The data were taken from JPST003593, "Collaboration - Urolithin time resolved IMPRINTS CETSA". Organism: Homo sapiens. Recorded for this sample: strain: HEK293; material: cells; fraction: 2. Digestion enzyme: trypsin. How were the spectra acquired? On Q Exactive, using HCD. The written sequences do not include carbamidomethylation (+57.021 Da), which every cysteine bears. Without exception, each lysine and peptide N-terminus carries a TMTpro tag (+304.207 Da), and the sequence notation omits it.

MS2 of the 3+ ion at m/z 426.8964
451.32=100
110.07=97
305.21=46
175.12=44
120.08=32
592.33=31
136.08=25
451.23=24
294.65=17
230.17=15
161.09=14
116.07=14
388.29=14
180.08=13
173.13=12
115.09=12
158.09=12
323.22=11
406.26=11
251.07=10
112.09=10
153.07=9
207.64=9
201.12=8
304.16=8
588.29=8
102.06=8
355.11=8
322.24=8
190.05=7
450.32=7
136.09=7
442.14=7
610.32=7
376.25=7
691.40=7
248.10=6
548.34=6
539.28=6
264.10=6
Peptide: TADVHFER (prob. 99%)
Molecular formula: C50[13C]7H88N14[15N]2O17
Calculated monoisotopic mass: 1277.6689 Da
Error: -1.2 ppm
Explained intensity: 50%
Backbone bonds with an ion: 6 of 7
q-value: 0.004
Protein's organism: Homo sapiens
Measured neutral mass: 1277.667 Da
Cleavage: one end was not made by the enzyme
Order not fixed by the main ion series: A2-D3
Interpreted peaks:
451.32=100 = ?
110.07=97 = imm H
305.21=46 = whole tag
175.12=44 = y1
120.08=32 = imm F
592.33=31 = b3
136.08=25 = ?
451.23=24 = y3
294.65=17 = y4^2+
230.17=15 = ?
161.09=14 = ?
116.07=14 = ?
388.29=14 = ?
180.08=13 = ?
173.13=12 = ?
115.09=12 = ?
158.09=12 = y1-NH3
323.22=11 = ?
406.26=11 = b1
251.07=10 = ?
112.09=10 = imm R-NH3
153.07=9 = ?
207.64=9 = ?
201.12=8 = ?
304.16=8 = y2
588.29=8 = y4
102.06=8 = imm E
355.11=8 = ?
322.24=8 = ?
190.05=7 = ?
450.32=7 = ?
136.09=7 = ?
442.14=7 = ?
610.32=7 = ?
376.25=7 = ?
691.40=7 = b4
248.10=6 = ?
548.34=6 = ?
539.28=6 = ?
264.10=6 = ?